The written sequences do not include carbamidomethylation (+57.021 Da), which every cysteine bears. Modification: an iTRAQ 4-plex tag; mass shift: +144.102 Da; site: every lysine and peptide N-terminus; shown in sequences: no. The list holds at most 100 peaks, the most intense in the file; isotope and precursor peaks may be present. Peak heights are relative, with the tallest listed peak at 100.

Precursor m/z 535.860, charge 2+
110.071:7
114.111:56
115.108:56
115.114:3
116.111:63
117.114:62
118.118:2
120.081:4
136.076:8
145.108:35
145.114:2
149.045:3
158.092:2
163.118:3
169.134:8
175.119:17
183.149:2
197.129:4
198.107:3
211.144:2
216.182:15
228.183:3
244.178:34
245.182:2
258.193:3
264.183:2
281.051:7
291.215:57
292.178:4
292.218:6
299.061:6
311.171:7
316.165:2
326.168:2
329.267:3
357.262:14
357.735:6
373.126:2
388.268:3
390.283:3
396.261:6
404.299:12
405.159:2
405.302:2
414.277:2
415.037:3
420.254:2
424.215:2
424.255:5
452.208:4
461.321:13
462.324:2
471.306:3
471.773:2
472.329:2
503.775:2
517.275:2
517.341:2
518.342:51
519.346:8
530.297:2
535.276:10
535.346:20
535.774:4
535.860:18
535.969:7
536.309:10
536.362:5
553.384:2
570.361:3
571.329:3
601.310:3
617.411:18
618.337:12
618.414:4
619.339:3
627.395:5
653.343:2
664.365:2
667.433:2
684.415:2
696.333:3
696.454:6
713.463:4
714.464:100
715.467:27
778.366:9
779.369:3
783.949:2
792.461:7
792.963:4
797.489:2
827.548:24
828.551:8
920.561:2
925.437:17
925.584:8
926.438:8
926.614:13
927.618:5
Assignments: 291.215 is y1+, 404.299 is y2+, 461.321 is y3+, 518.342 is y4+, 617.411 is y5+, 714.464 is y6+, 357.735 is y6++, 827.548 is y7+, 414.277 is y7++, 244.178 is b1+, 357.262 is b2+, 553.384 is b4+, 667.433 is b6+, 216.182 is a1+, 329.267 is a2+, 535.860 is p++, 169.134 is int PV-CO, 183.149 is int LP-CO, 197.129 is int PV, 211.144 is int LP, 311.171 is int PVGG, 424.255 is int PVGGI, 145.108 is tag ion, 114.111 is reporter ion, 115.108 is reporter ion, 115.114 is reporter ion, 116.111 is reporter ion, 117.114 is reporter ion, 118.118 is reporter ion isotope, 245.182 is b1+ isotope, 292.218 is y1+ isotope, 405.302 is y2+ isotope, 462.324 is y3+ isotope, 519.346 is y4+ isotope, 536.362 is p++ isotope, 618.414 is y5+ isotope, 715.467 is y6+ isotope, 828.551 is y7+ isotope
Rank 1: VLPVGGIK (confidence 99%)
Modifications: only the fixed ones
Chemical formula: C45[13C]6H91N11[15N]2O11
Calculated monoisotopic mass: 1069.7103 Da
Explained intensity: 72%
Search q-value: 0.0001
Neutral mass: 1069.705 Da

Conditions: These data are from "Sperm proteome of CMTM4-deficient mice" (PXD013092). The sample was obtained from Mus musculus. Experimental condition: material: sperm; itraq mix: Cmtm4 knockout and wild type. Protease for the digest: trypsin. The instrument used was Q Exactive.